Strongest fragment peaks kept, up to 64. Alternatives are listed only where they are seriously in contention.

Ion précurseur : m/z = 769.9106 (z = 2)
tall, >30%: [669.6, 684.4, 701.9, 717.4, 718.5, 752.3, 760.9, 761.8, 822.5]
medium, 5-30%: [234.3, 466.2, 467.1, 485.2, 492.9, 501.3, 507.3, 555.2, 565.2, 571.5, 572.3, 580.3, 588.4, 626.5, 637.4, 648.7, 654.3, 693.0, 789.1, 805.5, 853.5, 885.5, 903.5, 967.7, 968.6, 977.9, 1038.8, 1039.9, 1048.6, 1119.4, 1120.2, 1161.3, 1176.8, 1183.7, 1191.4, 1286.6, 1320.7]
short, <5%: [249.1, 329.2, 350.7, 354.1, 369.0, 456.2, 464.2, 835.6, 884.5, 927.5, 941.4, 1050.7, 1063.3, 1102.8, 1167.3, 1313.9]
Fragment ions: 717.4 = y7 | 760.9 = precursor-H2O++ | 718.5 = y7 isotope | 669.6 = y12++ | 822.5 = b7 | 1038.8 = y10 | 693.0 = b13++ | 501.3 = b4 | 1320.7 = y12-NH3 | 853.5 = y8 | 555.2 = b5-NH3 | 572.3 = b5 | 1183.7 = y11-H2O | 835.6 = y8-H2O
Suggested sequence: SNK[+8.0142]YANK[+8.0142]PAEGHAK[+8.0142] [99%]
Formula: C47[13C]18H103N15[15N]6O21
Calculated monoisotopic mass: 1537.8063 Da
Precursor error: +0.2 ppm
Explained intensity: 41%
Protein match: Large ribosomal subunit protein uL3 (rplC, A6QJ92)
Position in protein: 65-78
Taxon: Staphylococcus aureus
Neutral mass: 1537.807 Da
Order taken from the database: S1-N2, K3-Y4, P8-A13

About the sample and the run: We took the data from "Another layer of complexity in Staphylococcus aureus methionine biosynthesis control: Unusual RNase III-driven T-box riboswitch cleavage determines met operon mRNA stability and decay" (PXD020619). The analysed material came from Staphylococcus aureus subsp. aureus str. Newman. Recorded for this sample: strain: Newman; material: cells; medium: chemically defined medium without methionine; treatment: methionine addition after methionine deprivation; dose: 10 mM methionine. The proteins had been digested by trypsin. Fragment m/z values are accurate only to about 0.5.